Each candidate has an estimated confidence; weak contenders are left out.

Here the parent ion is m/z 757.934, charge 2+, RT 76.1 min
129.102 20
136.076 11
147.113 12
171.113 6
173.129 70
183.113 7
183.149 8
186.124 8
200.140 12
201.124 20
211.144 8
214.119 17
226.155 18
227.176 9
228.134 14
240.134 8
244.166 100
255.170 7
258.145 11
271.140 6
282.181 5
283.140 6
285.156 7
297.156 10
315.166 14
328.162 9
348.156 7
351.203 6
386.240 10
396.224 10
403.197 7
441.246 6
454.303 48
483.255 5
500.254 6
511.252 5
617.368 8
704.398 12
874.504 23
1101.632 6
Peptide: SLGGVNIGISYPLPK
Estimated probability: 99%
Modified residues: none
Intensity explained: 89%
Taxon: Treponema denticola
Observed mass: 1513.853 Da
Order not shown by the fragments: S1-L2, N6-I7, G8-I9, P12-L13
Peak annotations:
- y1, 147.113
- y2, 244.166
- y4, 454.303
- y5, 617.368
- y6, 704.398
- y8, 874.504
- y10, 1101.632
- b2, 201.124
- b3, 258.145
- b4, 315.166
- y1-H2O, 129.102
- y2-H2O, 226.155
- b2-H2O, 183.113
- b3-H2O, 240.134
- b4-H2O, 297.156
- b5-H2O, 396.224
- b6-NH3, 511.252
- a2, 173.129
- int(LG), 171.113
- int(PL-CO), 183.149
- int(VN-CO), 186.124
- int(NI-CO), 200.140
- int(PL), 211.144
- int(VN), 214.119
- int(NI), 228.134
- int(GVN), 271.140
- int(NIG), 285.156
- int(GGVN), 328.162
- int(SYP), 348.156
- immonium Y, 136.076

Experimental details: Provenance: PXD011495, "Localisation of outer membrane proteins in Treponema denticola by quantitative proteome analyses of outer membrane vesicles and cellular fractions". Organism of origin: Treponema denticola ATCC 35405. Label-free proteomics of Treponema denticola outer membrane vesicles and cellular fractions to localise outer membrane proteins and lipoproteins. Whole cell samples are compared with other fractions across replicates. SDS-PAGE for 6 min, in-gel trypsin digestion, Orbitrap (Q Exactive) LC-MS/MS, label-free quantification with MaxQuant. The sample: strain: ATCC 35405. The proteins were cleaved with trypsin. Fragmentation: HCD; instrument: Q Exactive.